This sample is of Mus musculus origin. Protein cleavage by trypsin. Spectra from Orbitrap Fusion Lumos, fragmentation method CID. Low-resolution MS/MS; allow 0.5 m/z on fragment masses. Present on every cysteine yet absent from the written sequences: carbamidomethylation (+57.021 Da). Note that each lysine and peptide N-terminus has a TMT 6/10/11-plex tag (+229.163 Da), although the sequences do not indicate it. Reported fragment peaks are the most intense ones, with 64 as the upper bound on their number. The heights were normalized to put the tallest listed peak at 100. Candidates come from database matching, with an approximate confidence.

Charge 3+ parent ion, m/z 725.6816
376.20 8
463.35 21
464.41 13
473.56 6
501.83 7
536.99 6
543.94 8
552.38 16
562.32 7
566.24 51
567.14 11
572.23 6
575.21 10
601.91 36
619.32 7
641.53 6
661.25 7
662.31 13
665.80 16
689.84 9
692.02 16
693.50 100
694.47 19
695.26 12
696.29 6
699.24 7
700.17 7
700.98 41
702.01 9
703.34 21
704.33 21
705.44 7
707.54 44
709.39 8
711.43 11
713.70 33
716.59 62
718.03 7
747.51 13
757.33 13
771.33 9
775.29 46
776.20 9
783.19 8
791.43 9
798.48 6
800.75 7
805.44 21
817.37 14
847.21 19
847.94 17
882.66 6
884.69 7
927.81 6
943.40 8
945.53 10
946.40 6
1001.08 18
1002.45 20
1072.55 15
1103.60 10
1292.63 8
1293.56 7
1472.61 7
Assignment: DDDSLPAETGQNHPFFR [0.99]
PTMs: only the fixed ones | Formula: C92[13C]4H140N25[15N]O32 | Matched intensity: 39% | Backbone bonds with an ion: 11 of 16 | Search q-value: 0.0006 | Source protein: E3 ubiquitin-protein ligase UBR5 (Ubr5, Q80TP3) | Protein positions: 2002-2018 | Precursor neutral mass: 2174.023 Da
Matched peaks:
mz,ion
501.83,y8^2+
536.99,b8^2+
552.38,y9^2+
566.24,y4
567.14,y4 isotope
575.21,b3
662.31,b4
692.02,y12-H2O^2+
700.98,y12^2+
703.34,y5
757.33,y13^2+ or b5-H2O
775.29,b5
776.20,b5 isotope
800.75,y14^2+
805.44,b13^2+
817.37,y6
943.40,b7
945.53,y7
946.40,y7 isotope
1001.08,b16^2+
1002.45,y8
1072.55,b8
1103.60,y9
1472.61,b12